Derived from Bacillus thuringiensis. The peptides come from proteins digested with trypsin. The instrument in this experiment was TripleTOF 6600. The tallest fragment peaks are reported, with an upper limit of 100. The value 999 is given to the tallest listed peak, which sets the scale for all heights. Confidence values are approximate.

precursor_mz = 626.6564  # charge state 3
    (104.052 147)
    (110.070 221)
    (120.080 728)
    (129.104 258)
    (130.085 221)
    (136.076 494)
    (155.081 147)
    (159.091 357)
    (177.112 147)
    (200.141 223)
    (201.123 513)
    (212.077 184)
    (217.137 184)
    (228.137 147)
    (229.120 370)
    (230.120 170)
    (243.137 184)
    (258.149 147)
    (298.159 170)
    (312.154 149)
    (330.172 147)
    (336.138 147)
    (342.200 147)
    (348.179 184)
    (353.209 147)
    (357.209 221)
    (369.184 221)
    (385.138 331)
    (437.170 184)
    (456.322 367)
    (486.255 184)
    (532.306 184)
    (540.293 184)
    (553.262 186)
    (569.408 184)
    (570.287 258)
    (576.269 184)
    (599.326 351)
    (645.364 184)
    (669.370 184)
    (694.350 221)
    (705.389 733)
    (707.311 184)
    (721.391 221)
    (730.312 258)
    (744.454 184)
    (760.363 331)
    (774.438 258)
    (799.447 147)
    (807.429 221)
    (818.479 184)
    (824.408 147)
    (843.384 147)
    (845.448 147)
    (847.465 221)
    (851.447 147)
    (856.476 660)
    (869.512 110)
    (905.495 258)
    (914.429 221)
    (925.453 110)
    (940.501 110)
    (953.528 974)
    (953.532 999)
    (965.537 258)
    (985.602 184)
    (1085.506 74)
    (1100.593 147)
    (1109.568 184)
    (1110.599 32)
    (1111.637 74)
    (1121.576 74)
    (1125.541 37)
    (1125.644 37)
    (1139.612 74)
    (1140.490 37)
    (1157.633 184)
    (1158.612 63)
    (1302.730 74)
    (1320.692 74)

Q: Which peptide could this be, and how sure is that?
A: DLLSEYGFPGDDIPVIK 0.99

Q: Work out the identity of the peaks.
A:
456.322  y4
569.408  y5 +I
799.447  y7 +DD
856.476  y8 +G
953.532  y9 +P
1100.593  y10 +F
1157.633  y11 +G
1320.692  y12 +Y
229.120  b2 +DL
342.200  b3 +L
129.104  y1-H2O
130.085  y1-NH3
1139.612  y11-H2O
760.363  b7-H2O
201.123  a2
385.138  internal PGDD
437.170  internal SEYG
120.080  imm. F
136.076  imm. Y

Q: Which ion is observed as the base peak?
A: For m/z 953.532, the assignment is y9: the last 9 residues (PGDDIPVIK), charge 1+.

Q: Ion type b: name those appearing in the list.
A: b2 and b3.

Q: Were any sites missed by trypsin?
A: There are none.

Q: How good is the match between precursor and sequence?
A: Computed m/z 626.6559, giving +0.8 ppm error.